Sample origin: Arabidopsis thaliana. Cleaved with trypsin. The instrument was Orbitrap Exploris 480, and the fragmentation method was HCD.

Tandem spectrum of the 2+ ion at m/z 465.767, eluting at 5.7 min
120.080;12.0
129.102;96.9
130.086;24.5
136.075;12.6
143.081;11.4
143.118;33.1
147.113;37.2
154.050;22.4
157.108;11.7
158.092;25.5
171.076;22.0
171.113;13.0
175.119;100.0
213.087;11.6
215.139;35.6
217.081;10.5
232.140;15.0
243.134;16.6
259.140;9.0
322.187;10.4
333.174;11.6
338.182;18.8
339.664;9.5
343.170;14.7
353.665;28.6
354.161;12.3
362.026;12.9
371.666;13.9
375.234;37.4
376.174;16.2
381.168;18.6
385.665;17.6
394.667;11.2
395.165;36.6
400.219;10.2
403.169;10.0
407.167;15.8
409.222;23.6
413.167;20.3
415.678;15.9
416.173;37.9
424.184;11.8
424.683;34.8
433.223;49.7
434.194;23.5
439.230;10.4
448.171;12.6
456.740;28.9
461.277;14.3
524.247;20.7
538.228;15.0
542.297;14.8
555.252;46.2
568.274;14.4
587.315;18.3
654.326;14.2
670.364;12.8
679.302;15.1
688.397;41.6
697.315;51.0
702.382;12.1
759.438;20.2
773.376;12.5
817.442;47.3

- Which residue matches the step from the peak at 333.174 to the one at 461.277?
  Peak-to-peak difference 128.103; matches lysine (K), residue mass 128.095.

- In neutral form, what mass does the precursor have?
  929.519 Da, which is the difference m/z − 1.00728 multiplied by 2.

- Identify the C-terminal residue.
  Lysine, symbol K.

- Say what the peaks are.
  147.11 [y1]; 333.17 [y3]; 461.28 [y4]; 688.40 [y6]; 817.44 [y7]; 409.22 [y7 2+]; 243.13 [b2]; 129.10 [y1-H2O]; 130.09 [y1-NH3]; 400.22 [y7-H2O 2+]; 215.14 [a2]

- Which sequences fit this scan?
  IENLKGEK, 95%
Further peaks fit a co-eluting peptide: RGEPDVTR, charge 2, m/z 465.24; its peaks: 175.12 [y1]; 343.17 [b3]; 375.23 [y3]; 555.25 [b5]; 587.32 [y5]; 773.38 [y7]